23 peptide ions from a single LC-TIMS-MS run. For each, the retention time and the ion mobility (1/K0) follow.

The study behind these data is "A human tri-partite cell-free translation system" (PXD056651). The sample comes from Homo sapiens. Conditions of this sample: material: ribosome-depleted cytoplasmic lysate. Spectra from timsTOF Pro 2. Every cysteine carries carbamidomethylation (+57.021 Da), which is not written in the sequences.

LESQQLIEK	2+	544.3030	33.8	0.877
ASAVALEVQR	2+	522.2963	38.7	0.829
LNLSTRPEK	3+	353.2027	21.7	0.702
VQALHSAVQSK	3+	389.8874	14.4	0.743
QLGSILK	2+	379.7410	42.6	0.754
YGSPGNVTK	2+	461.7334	14.7	0.786
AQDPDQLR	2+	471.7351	16.0	0.807
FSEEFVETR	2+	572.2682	48.2	0.880
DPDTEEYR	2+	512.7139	16.1	0.831
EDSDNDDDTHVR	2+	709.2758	9.2	0.930
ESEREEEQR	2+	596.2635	6.6	0.864
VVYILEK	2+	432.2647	50.7	0.787
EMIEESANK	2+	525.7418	18.0	0.824
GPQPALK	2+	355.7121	12.5	0.762
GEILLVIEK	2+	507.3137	72.8	0.822
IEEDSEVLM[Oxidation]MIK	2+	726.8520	75.5	1.023
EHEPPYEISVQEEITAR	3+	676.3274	63.8	0.836
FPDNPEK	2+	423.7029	21.0	0.734
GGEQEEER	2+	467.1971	5.4	0.776
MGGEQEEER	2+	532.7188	9.4	0.857
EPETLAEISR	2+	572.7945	45.1	0.868
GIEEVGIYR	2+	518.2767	50.3	0.835
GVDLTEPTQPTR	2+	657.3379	40.4	0.930